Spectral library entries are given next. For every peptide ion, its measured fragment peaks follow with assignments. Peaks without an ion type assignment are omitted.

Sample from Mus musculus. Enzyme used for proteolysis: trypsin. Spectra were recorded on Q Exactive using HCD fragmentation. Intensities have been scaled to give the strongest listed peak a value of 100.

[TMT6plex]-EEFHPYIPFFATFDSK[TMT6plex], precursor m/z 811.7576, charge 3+
BEGIN PEAKS
110.072 <65.7%> = imm(H)
120.081 <25.8%> = imm(F)
136.076 <11.7%> = imm(Y)
183.149 <1.2%> = int IP-CO
211.145 <2.1%> = int IP
217.134 <46.8%> = int PF-CO
219.113 <2.3%> = int FA
230.170 <44.8%> = tag ion
233.129 <89.0%> = int PY-CO
235.119 <7.4%> = int HP
245.129 <36.1%> = int PF
257.140 <1.4%> = int FH-CO
261.124 <38.7%> = int PY
267.149 <4.2%> = int FF-CO
285.135 <2.5%> = int FH
295.144 <2.7%> = int FF
302.150 <2.2%> = int FAT-H2O
320.161 <1.2%> = int FAT
331.219 <7.4%> = a1
358.213 <1.0%> = int IPF
359.213 <17.2%> = b1
376.276 <25.7%> = y1
386.695 <78.6%> = b4++
392.197 <14.1%> = int PFF
398.181 <1.2%> = int HPY
435.221 <23.5%> = b5++
460.261 <9.1%> = a2
463.235 <2.9%> = int PFFA
463.308 <81.2%> = y2
488.256 <63.7%> = b2
505.281 <3.6%> = int IPFF
516.754 <30.2%> = b6++
573.295 <11.7%> = b7++
578.335 <26.6%> = y3
607.329 <25.1%> = a3
617.315 <2.1%> = b3-H2O
635.324 <100.0%> = b3
725.404 <17.7%> = y4
744.388 <34.1%> = a4
772.383 <97.7%> = b4
808.442 <1.1%> = y5-H2O
826.452 <18.5%> = y5
869.433 <2.9%> = b5
897.489 <15.7%> = y6
1004.504 <4.5%> = a6
1032.502 <7.7%> = b6
1044.554 <7.0%> = y7
1117.588 <4.7%> = a7
1145.583 <2.9%> = b7
1146.588 <4.2%> = b7 M+1
1288.681 <10.4%> = y9
END PEAKS
Probability correct: 99%